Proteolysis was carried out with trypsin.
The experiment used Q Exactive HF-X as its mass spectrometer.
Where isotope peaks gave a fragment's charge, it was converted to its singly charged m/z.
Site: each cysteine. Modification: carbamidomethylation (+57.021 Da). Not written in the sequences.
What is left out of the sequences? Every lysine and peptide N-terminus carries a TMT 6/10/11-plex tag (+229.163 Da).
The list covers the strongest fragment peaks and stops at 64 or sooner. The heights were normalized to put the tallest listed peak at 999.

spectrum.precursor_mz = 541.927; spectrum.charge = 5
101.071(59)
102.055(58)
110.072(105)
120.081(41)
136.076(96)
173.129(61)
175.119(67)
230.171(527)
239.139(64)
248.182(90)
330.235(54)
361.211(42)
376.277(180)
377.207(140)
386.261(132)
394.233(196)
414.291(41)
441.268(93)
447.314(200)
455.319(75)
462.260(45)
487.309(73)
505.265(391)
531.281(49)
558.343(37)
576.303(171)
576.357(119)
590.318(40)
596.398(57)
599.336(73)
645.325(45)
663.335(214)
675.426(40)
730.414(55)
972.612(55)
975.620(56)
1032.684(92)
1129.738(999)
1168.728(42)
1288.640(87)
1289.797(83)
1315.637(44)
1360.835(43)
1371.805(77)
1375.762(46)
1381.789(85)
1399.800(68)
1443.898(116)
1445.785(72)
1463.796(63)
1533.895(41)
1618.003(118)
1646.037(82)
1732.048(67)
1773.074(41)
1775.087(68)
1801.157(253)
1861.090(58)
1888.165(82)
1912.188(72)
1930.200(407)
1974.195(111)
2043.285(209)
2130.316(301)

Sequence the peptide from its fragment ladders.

The neutral mass of the precursor (m/z 541.927, 5+) is 2704.599 Da.

For the y series, read from the C-terminus and start from water plus a proton (19.018):
y1 376.277: +357.259 = K(+229.16)
y2 447.314: +71.037 = A
y3 576.357: +129.043 = E
y4 675.426: +99.069 = V
y5 1032.684: +357.258 = K(+229.16)
y6 1129.738: +97.054 = P
y 1443.898: +314.160 = a gap that this step does not resolve
y 1801.157: +357.259 = K(+229.16)
y 1930.200: +129.043 = E
y 2043.285: +113.085 = L/I
y 2130.316: +87.031 = S
Final y -> MH+: 575.29 = a gap, perhaps C(+57.02) + W, after taking off the terminal +229.16

b ladder as read from the N-terminus, with a proton (1.007) as the base:
b1 377.207: +376.200 = M(+15.99) with the terminal +229.16
b2 505.265: +128.058 = Q
b3 576.303: +71.038 = A
b4 663.335: +87.032 = S
b 1463.796: +800.461 = a gap that this step does not resolve

Joining the ladders at b 1463.796 and y 1443.898: 201.08 = a gap, perhaps N + S
Joining the ladders at b 1463.796 and y 1129.738: 113.08 = L/I

Result: M[Oxidation]QASLEK<gap 201.08>LPKVEAK, incomplete where a mass is shown. L is written for L/I.

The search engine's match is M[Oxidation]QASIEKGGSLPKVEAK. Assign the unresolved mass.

201.08: GGS, 201.075 by calculation
Its calculated mass is 2704.597 Da, and the precursor gives 2704.599.

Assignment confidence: 99%
Assignments: 1129.738 is y6, 230.171 is tag ion, 1930.200 is y12, 505.265 is b2, 2130.316 is y14, 1801.157 is y11, 663.335 is b4, 2043.285 is y13, 447.314 is y2, 376.277 is y1, 576.303 is b3, 377.207 is b1, 576.357 is y3, 1443.898 is y10, 441.268 is b2-64, 1032.684 is y5, 455.319 is int PK, 487.309 is int EK, 599.336 is b4-64, 1912.188 is y12-18, 1445.785 is b10-18, 1399.800 is b10-64, 1463.796 is b10, 101.071 is immonium Q, 102.055 is immonium E, 645.325 is b4-18, 675.426 is y4, 558.343 is y3-18